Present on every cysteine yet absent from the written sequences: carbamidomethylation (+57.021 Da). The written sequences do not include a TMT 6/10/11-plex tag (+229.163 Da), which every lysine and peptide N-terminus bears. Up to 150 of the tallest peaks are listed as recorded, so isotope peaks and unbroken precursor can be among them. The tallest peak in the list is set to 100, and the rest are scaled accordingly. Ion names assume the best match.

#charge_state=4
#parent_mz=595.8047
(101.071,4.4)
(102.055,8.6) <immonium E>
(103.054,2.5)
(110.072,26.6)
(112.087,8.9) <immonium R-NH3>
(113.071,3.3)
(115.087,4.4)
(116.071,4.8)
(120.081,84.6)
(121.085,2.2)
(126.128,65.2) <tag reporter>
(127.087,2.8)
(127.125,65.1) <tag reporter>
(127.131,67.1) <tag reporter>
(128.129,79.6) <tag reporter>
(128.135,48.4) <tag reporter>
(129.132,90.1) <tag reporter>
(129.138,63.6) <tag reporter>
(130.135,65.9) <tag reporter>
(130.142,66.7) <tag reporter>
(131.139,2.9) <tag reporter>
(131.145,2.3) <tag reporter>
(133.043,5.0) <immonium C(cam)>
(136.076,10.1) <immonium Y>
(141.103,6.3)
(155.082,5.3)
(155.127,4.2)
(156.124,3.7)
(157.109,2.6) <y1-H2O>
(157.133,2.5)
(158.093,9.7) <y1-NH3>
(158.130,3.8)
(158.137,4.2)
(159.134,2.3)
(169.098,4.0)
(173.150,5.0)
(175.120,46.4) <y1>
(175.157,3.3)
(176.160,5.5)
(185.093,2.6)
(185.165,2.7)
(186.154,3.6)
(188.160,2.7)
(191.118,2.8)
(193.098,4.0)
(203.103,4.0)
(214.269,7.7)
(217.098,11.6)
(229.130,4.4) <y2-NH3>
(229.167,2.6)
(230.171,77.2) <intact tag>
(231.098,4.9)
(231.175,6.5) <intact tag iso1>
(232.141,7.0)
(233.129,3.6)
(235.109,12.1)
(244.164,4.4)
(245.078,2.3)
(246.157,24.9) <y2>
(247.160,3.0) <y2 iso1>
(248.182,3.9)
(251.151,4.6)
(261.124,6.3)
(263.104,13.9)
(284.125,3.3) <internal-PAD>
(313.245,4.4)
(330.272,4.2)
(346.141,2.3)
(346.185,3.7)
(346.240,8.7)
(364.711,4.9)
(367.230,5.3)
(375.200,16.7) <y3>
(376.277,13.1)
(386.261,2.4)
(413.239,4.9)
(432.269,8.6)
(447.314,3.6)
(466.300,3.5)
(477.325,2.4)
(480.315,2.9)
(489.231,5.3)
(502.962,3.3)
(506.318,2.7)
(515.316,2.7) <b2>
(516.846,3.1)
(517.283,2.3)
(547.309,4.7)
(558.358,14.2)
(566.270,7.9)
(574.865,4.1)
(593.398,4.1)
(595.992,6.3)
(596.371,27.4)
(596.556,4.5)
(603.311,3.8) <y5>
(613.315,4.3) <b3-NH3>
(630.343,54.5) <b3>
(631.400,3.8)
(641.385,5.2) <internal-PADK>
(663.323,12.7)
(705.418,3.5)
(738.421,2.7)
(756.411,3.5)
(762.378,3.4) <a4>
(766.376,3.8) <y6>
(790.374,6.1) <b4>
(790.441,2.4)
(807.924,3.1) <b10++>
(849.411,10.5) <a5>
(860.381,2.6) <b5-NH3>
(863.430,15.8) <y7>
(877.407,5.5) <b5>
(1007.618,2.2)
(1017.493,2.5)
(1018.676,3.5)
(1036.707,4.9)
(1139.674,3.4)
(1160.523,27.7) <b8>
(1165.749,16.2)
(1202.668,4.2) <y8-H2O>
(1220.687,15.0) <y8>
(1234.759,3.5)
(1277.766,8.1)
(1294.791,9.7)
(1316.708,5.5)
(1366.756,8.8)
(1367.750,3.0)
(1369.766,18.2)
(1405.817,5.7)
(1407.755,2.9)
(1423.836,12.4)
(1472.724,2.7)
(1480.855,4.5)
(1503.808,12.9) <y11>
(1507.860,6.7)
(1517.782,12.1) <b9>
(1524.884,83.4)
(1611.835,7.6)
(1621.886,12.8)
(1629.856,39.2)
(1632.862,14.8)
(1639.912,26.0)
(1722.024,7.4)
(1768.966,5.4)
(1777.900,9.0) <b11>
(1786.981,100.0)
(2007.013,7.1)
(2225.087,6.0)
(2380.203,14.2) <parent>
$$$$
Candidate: REDCSPADKPYIDEAR
ID confidence: near certain
Competing matches: nothing close
Mods: only the fixed ones
Calculated mass: 2379.1895 Da
Backbone bonds with an ion: 11 of 15
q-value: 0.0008
Protein: Carboxymethylenebutenolidase homolog (CMBL, Q96DG6)
Organism: Homo sapiens
Measured neutral mass: 2379.190 Da
Residues whose order the peaks leave open: R1-E2, P6-D8, I12-D13

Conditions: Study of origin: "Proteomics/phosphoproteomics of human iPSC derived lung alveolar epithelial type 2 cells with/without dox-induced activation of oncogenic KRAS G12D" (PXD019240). Sample from Homo sapiens. Experimental condition: strain: iPSC line with NKX2-1 GFP and SFTPC tdTomato reporters; material: iPSC-derived alveolar epithelial type 2 cells; genotype: doxycycline-inducible KRAS G12D in AAVS1; extract: whole proteome; tmt mix: doxycycline vs vehicle. The enzyme used for digestion was trypsin. Instrument used: Q Exactive HF-X. Where isotope peaks gave a fragment's charge, it was converted to its singly charged m/z.